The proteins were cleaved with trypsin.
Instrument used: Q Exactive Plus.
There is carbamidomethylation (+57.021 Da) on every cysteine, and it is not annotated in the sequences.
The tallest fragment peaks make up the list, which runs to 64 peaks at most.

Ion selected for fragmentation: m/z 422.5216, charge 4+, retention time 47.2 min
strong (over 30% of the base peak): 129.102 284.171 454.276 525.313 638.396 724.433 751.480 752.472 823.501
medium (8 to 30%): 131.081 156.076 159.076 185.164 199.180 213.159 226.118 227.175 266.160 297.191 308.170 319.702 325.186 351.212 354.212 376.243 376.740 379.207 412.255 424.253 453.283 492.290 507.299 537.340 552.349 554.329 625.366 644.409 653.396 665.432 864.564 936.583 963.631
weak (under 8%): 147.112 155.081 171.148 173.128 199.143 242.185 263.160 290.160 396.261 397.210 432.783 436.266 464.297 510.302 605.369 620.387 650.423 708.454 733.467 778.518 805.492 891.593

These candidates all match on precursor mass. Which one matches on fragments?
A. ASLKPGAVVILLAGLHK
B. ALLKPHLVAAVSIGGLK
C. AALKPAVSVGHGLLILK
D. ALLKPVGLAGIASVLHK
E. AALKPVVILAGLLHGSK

A

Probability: 99%
Peak labels:
* 129.102 = y1-H2O
* 131.081 = a2
* 147.112 = y1
* 155.081 = PG internal
* 159.076 = b2
* 171.148 = VV-CO internal
* 185.164 = VI-CO internal
* 199.143 = VV internal
* 199.180 = IL-CO internal
* 213.159 = VI internal
* 226.118 = PGA internal
* 227.175 = IL internal
* 242.185 = LK internal
* 263.160 = y5++
* 266.160 = y2-H2O
* 284.171 = y2
* 308.170 = GLH internal
* 319.702 = y6++
* 325.186 = PGAV internal
* 354.212 = KPGA internal
* 376.243 = y7++
* 379.207 = AGLH internal
* 396.261 = LKPG internal
* 412.255 = b9++
* 424.253 = PGAVV internal
* 432.783 = y8++
* 436.266 = y4-H2O
* 454.276 = y4
* 525.313 = y5
* 537.340 = PGAVVI internal
* 554.329 = b6
* 625.366 = b7
* 638.396 = y6
* 644.409 = y13++
* 708.454 = y14++
* 724.433 = b8
* 751.480 = y7
* 805.492 = b9-H2O
* 823.501 = b9
* 864.564 = y8
* 936.583 = b10
* 963.631 = y9